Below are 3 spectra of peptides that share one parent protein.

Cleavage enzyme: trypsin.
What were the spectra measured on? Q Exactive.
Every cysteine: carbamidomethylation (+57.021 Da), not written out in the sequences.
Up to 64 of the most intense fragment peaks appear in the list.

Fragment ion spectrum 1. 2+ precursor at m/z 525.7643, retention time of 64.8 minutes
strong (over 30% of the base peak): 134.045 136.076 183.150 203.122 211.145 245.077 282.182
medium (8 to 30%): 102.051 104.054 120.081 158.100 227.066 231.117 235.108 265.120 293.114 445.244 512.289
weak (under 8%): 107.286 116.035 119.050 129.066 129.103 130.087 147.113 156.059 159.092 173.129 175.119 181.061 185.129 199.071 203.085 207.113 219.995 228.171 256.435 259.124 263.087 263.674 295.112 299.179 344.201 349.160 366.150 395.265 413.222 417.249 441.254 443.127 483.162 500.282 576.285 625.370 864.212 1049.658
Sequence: MVIPIAYED, 0.99
Peaks accounted for:
  104.054 M immonium
  116.035 y1-H2O
  134.045 y1
  136.076 Y immonium
  183.150 int IP-CO
  185.129 int IA
  203.122 a2
  207.113 int AY-CO
  211.145 int IP
  231.117 b2
  235.108 int AY
  245.077 y2-H2O
  263.087 y2
  265.120 int YE-CO
  282.182 int PIA
  293.114 int YE
  344.201 b3
  395.265 int IPIA
  441.254 b4
  445.244 int PIAY
  625.370 b6

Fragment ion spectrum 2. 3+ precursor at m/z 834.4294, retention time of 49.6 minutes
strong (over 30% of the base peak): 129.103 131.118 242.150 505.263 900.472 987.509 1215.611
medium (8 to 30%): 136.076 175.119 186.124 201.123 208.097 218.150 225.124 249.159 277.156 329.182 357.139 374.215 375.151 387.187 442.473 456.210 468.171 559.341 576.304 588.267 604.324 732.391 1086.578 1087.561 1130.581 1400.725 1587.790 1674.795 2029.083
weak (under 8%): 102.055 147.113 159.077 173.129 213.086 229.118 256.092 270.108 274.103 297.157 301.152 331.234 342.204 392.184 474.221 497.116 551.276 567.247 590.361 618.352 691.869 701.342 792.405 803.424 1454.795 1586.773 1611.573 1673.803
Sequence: LQSGETVLSADGKEVSPAQVMGAAR, 0.99
Peaks accounted for:
  102.055 E immonium
  159.077 int SA
  173.129 int TV-CO
  175.119 y1
  186.124 int GK
  201.123 int TV
  225.124 b2-NH3
  229.118 int EV
  242.150 b2
  256.092 int SGE-H2O
  274.103 int SGE
  297.157 int PAQ
  301.152 int DGK
  329.182 b3
  374.215 y4
  375.151 int SGET
  387.187 int GETV
  505.263 y5
  604.324 y6
  691.869 y14-H2O(2+)
  732.391 y7
  792.405 b16-H2O(2+)
  803.424 y8
  900.472 y9
  987.509 y10
  1086.578 y11
  1130.581 y23(2+)
  1215.611 y12
  1400.725 y14
  1586.773 y16
  1587.790 y16 isotope
  1673.803 y17
  1674.795 y17 isotope

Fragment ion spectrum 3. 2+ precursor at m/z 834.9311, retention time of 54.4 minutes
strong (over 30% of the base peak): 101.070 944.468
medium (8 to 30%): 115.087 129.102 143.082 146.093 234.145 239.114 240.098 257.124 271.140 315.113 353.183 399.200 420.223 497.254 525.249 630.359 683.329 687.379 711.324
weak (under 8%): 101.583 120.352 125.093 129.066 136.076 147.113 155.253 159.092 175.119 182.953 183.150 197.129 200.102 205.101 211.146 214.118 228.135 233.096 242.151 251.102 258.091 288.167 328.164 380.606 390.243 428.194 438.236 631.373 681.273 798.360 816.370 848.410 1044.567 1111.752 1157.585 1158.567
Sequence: AAQQLNVPCGPLWSK, 0.99
Peaks accounted for:
  101.070 Q immonium
  115.087 a2
  129.102 y1-H2O
  143.082 b2
  147.113 y1
  159.092 W immonium
  183.150 int PL-CO
  197.129 int VP
  200.102 int AQ
  211.146 int PL
  214.118 int NV
  228.135 int LN
  234.145 y2
  242.151 int QL
  257.124 int QQ
  258.091 int PC
  271.140 b3
  315.113 int PCG
  328.164 int AQQ
  399.200 b4
  420.223 y3
  428.194 int CGPL
  525.249 int PCGPL
  630.359 y5
  687.379 y6
  711.324 int PCGPLW
  944.468 y8
  1157.585 y10

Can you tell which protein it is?
Ribonuclease Z (rnz, A0AAE6IW99, Treponema phagedenis).

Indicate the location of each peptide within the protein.
AAQQLNVPCGPLWSK (162-176), LQSGETVLSADGKEVSPAQVMGAAR (177-201), MVIPIAYED (300-308).

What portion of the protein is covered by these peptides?
The covered part amounts to 49 of 308 residues (16%).